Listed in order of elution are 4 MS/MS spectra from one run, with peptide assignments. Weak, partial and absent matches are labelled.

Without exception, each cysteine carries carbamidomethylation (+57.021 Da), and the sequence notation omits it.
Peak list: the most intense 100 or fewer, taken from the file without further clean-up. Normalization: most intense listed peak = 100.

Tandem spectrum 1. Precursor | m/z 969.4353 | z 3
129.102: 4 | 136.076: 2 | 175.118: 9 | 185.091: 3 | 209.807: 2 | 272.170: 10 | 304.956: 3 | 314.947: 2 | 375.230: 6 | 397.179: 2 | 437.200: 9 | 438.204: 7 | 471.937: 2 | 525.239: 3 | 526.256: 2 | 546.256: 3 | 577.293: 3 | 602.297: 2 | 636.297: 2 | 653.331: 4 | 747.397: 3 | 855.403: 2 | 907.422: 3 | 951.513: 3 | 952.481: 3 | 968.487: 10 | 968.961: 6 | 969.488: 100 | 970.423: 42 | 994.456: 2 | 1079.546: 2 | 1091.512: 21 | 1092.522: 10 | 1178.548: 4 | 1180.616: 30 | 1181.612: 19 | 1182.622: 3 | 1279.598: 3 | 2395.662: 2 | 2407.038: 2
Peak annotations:
m/z 175.118: y1
m/z 185.091: int(SP)
m/z 375.230: y3
m/z 397.179: b4
m/z 525.239: b5
m/z 546.256: y10 2+
m/z 577.293: y5
m/z 636.297: b6-NH3
m/z 653.331: b6
m/z 747.397: y7
m/z 907.422: y8
m/z 994.456: y9
m/z 1079.546: b10
m/z 1091.512: y10
m/z 1092.522: y10 13C
m/z 1178.548: y11
m/z 1279.598: y12
Best candidate: PGNQQKPESLETDSDTSPSCGLSDLSR selected as M+1
Conf.: 99%
Next best: none found
PTMs: only the fixed ones
Bonds covered: 13 of 26

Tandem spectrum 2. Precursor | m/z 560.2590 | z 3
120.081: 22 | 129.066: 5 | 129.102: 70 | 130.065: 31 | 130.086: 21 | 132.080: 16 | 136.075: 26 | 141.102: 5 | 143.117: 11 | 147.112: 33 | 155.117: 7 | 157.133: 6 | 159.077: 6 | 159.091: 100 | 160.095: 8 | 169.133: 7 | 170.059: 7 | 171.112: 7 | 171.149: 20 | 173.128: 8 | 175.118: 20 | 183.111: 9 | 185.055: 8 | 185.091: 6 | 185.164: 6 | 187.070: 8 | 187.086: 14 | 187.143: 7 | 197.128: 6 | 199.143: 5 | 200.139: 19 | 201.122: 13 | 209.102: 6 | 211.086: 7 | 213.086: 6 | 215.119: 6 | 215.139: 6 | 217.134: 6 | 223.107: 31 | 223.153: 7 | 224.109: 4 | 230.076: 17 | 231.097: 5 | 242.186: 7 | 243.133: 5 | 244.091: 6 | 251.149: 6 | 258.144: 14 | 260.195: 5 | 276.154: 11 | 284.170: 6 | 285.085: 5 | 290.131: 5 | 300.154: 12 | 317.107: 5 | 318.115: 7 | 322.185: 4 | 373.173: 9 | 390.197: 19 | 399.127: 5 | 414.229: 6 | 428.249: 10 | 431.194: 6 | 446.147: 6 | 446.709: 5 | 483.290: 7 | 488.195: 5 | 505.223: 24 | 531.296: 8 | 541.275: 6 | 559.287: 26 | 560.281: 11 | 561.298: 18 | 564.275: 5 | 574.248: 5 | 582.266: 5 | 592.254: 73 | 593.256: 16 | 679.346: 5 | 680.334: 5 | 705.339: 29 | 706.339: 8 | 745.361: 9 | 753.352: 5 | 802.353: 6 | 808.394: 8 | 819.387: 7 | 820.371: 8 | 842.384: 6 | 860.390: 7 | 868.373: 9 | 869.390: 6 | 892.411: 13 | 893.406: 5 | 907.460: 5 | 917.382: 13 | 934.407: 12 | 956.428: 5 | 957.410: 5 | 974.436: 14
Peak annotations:
m/z 129.102: y1-H2O
m/z 130.086: y1-NH3
m/z 141.102: b3-H2O 2+
m/z 143.117: int(LG-CO)
m/z 147.112: y1
m/z 159.077: int(GE-CO)
m/z 159.091: imm(W)
m/z 160.095: imm(W) 13C
m/z 171.112: int(LG)
m/z 173.128: int(LS-CO)
m/z 183.111: int(LS-H2O)
m/z 187.070: int(GE)
m/z 187.086: y3-NH3 2+
m/z 201.122: int(LS)
m/z 230.076: int(N[+0.9840]N)
m/z 242.186: b2
m/z 244.091: int(NE)
m/z 258.144: y2-H2O
m/z 276.154: y2
m/z 300.154: int(LGE)
m/z 317.107: int(SDN)
m/z 373.173: y3-NH3
m/z 390.197: y3
m/z 428.249: b4
m/z 431.194: int(LGEM)
m/z 446.147: int(SDNE)
m/z 488.195: y4-NH3
m/z 505.223: y4
m/z 541.275: b5-H2O
m/z 574.248: y5-H2O
m/z 592.254: y5
m/z 593.256: y5 13C
m/z 705.339: y6
m/z 706.339: y6 13C
m/z 745.361: b6
m/z 802.353: y7-NH3
m/z 819.387: y7
m/z 842.384: b7-H2O
m/z 860.390: b7
m/z 917.382: y8-NH3
m/z 934.407: y8
m/z 956.428: b8-H2O
m/z 957.410: b8-NH3
m/z 974.436: b8
Best candidate: KLGEMWN[+0.9840]NLSDNEK
Conf.: 85%
Next best: KLGEMWNN[+0.9840]LSDNEK (prob. 15%)
The fragments leave the site open.
PTMs: deamidation on N7
Bonds covered: 10 of 13

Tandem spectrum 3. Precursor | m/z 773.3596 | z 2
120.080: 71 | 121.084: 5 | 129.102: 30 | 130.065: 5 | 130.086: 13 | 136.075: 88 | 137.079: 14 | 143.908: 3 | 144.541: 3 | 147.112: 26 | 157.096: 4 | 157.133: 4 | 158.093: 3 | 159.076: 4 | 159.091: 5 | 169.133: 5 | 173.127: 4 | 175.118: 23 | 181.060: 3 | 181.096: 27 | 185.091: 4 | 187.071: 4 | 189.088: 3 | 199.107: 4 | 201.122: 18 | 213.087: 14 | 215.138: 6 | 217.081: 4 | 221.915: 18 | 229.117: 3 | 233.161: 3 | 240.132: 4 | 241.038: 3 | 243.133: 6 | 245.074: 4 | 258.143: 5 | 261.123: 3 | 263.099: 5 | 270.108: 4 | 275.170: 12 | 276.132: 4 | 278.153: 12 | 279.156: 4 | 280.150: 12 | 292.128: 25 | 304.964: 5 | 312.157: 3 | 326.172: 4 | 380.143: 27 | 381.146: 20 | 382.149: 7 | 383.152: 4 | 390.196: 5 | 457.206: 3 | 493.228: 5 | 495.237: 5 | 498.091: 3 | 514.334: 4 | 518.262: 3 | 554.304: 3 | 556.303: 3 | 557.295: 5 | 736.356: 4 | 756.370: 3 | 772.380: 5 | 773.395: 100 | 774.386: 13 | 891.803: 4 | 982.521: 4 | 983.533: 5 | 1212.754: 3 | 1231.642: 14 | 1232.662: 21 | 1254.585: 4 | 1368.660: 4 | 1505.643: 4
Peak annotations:
m/z 120.080: imm(F)
m/z 121.084: imm(F) 13C
m/z 129.102: y1-H2O
m/z 130.086: y1-NH3
m/z 136.075: imm(Y)
m/z 137.079: imm(Y) 13C
m/z 147.112: y1
m/z 258.143: y2-NH3
m/z 275.170: y2
m/z 292.128: b2
m/z 390.196: y3
m/z 518.262: y4
m/z 736.356: y6
m/z 1254.585: y10
Best candidate: YQFIEEAFQN[+0.9840]QK
Conf.: 50%
Next best: YQFLEEAFQN[+0.9840]QK (prob. 50%)
The sequence fits with Ile and with Leu.

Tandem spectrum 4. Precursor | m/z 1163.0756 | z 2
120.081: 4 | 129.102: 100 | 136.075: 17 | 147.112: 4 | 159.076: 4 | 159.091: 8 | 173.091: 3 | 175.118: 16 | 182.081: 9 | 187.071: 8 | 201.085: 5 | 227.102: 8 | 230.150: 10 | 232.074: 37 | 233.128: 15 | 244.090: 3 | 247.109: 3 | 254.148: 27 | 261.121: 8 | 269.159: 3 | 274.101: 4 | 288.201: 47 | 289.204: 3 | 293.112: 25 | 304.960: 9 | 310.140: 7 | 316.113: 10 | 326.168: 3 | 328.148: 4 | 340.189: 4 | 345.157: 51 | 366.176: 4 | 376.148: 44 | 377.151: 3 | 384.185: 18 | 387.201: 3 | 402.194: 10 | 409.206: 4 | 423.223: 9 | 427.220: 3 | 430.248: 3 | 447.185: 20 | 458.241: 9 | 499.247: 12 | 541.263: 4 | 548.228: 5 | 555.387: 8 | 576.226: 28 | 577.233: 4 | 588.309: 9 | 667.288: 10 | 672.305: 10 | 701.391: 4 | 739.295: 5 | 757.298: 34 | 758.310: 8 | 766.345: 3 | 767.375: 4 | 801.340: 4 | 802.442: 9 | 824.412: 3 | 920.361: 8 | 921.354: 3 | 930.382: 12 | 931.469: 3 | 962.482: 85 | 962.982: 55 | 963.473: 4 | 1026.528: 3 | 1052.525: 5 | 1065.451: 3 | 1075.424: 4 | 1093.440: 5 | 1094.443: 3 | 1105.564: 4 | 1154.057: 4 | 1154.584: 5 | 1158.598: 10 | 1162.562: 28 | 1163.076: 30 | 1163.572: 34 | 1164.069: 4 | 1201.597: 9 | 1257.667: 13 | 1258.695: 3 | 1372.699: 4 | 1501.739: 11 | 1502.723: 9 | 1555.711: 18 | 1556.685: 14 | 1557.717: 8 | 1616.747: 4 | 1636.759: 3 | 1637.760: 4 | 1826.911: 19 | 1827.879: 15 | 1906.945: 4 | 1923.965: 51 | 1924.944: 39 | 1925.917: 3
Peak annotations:
m/z 175.118: y1
m/z 274.101: b3
m/z 288.201: y2
m/z 289.204: y2 13C
m/z 326.168: int(PLD)
m/z 384.185: b4-H2O
m/z 402.194: b4
m/z 423.223: int(PPLD)
m/z 499.247: b5
m/z 588.309: y5
m/z 667.288: int(PPLDED)
m/z 701.391: y6
m/z 802.442: y7
m/z 824.412: b8
m/z 931.469: y8
m/z 962.482: y17 2+
m/z 962.982: y17 2+ 13C
m/z 1026.528: y18 2+
m/z 1105.564: y20 2+
m/z 1154.057: precursor-H2O 2+
m/z 1158.598: y10
m/z 1163.076: precursor 2+
m/z 1163.572: precursor 2+ 13C
m/z 1164.069: precursor 2+ 13C2
m/z 1257.667: y11
m/z 1372.699: y12
m/z 1501.739: y13
m/z 1616.747: y14
m/z 1826.911: y16
m/z 1906.945: y17-NH3
m/z 1923.965: y17
Best candidate: N[+0.9840]GTKPPLDEDVNLETIANDLR
Conf.: 99%
Next best: none found
PTMs: deamidation on N1
Bonds covered: 15 of 20

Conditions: The specimen is from Mus musculus. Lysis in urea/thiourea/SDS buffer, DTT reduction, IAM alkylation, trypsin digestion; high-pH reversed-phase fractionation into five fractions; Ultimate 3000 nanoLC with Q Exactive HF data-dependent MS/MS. Experimental condition: material: male germ cells; fraction: fraction 1. The proteins had been digested by trypsin. Measured on Q Exactive HF (HCD).